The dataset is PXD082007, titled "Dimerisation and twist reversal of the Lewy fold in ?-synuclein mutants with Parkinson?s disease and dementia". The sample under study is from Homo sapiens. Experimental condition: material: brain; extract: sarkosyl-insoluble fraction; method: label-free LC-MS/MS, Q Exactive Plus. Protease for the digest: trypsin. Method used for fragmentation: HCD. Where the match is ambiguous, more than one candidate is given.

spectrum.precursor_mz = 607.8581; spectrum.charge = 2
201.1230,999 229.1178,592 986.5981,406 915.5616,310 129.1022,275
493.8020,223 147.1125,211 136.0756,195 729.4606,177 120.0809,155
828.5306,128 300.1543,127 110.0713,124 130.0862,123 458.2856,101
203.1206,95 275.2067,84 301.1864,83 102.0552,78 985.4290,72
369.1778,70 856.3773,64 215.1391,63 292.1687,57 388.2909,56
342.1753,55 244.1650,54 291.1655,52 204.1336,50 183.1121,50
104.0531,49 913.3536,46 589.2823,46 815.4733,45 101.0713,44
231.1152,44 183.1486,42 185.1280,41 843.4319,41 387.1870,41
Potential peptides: {"DLASVNNLLKK": 0.99}
Modifications: none
Formula: C53H95N15O17
Theoretical neutral mass: 1213.7030 Da
Precursor error: -1.1 ppm
Bonds covered: 7 of 10
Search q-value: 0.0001
Protein's organism: Homo sapiens
Annotated peaks:
* 129.1022 = y1-H2O
* 130.0862 = y1-NH3
* 147.1125 = y1
* 185.1280 = internal LA
* 201.1230 = a2
* 229.1178 = b2
* 275.2067 = y2
* 300.1543 = b3
* 342.1753 = internal NNL
* 369.1778 = b4-H2O
* 387.1870 = b4
* 388.2909 = y3
* 458.2856 = y8^2
* 493.8020 = y9^2
* 729.4606 = y6
* 828.5306 = y7
* 915.5616 = y8
* 986.5981 = y9